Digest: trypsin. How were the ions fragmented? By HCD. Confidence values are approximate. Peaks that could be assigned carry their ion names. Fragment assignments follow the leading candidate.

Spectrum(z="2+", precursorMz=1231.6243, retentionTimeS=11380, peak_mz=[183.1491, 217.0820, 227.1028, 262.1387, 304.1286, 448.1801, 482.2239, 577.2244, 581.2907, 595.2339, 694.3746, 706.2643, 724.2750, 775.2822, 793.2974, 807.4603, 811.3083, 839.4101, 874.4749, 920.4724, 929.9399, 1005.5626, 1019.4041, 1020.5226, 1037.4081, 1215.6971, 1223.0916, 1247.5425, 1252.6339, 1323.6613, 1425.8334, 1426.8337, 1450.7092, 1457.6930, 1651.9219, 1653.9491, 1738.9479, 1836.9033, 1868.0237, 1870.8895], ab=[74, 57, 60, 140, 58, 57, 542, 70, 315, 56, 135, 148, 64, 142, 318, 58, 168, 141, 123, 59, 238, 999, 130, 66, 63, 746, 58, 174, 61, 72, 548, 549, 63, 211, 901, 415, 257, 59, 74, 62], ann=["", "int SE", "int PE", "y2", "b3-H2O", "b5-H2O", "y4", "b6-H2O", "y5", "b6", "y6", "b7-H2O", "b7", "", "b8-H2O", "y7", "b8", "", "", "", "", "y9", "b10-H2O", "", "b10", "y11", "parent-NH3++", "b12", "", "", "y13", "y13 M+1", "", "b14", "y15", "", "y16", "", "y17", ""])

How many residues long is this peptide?
Length: 23 residues.

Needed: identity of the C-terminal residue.
K = lysine.

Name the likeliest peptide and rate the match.
* GTYGSEESPEPLPIPTLLVGYDK - 0.99